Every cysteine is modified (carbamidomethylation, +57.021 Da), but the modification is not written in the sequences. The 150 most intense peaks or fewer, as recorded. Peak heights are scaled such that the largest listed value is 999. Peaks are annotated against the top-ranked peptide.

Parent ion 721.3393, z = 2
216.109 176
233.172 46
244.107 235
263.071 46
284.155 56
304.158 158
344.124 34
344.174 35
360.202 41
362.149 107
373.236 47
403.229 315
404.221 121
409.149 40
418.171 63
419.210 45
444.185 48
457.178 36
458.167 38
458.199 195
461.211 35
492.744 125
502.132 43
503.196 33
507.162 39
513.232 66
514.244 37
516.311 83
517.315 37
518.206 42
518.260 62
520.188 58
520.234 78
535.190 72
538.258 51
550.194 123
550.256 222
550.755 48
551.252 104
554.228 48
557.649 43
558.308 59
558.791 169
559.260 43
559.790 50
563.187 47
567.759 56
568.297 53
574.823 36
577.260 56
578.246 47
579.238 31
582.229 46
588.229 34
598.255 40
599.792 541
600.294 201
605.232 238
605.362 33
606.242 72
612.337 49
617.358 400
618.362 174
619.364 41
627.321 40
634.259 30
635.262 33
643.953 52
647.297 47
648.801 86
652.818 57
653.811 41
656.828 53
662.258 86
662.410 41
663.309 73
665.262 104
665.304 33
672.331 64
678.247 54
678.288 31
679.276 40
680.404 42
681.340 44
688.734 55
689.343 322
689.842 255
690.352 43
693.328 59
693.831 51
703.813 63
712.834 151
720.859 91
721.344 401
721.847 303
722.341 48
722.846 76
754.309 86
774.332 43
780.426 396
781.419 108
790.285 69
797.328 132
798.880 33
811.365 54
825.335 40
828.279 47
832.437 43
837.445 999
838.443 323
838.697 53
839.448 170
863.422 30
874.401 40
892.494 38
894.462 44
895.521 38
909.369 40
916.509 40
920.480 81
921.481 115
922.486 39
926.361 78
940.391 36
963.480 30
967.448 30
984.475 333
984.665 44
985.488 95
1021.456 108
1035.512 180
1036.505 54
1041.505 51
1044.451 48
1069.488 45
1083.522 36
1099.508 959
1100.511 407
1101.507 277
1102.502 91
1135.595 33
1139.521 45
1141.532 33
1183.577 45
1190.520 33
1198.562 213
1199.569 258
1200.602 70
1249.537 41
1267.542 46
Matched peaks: y2 (304.158); y3 (403.229); y4 (516.311); y5 (617.358); y6 (780.426); y7 (837.445); y8 (984.475); y8(2+) (492.744); y9 (1099.508); y9(2+) (550.256); y10 (1198.562); y10(2+) (599.792); b2 (244.107); b4 (458.199); b5 (605.232); b6 (662.258); b7 (825.335); b8 (926.361); b11 (1267.542); y8-64 (920.480); y8-17 (967.448); y9-64 (1035.512); y9-64(2+) (518.260); b6-64 (598.255); b9-18 (1021.456); b11-18 (1249.537); a2 (216.109); a6 (634.259); a7 (797.328); precursor-64(2+) (689.343); precursor-17(2+) (712.834); precursor(2+) (721.344); y4 iso1 (517.315); y9(2+) iso1 (550.755); y10(2+) iso1 (600.294); y5 iso1 (618.362); y5 iso2 (619.364); precursor-64(2+) iso1 (689.842); precursor(2+) iso1 (721.847); y7 iso1 (838.443); y7 iso2 (839.448); y9 iso1 (1100.511); y9 iso2 (1101.507); y9 iso3 (1102.502); y10 iso1 (1199.569)
Candidates, best first:
1. GWVDM[Oxidation]GYTIVER (very high)
Calculated mass: 1440.6708 Da | Error: -4.6 ppm | Intensity explained: 64% | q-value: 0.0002 | Species: Mycobacterium phage

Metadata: Organism: Mycobacterium phage Bxb1. Highly purified mycobacteriophage Bxb1 particles were digested to identify the proteins associated with the phage particle. A single run of purified phage particles was analysed. Sample conditions: material: purified phage particles; extract: SDS lysate, S-trap tryptic digest. The protease here was trypsin. The instrument was timsTOF Pro 2.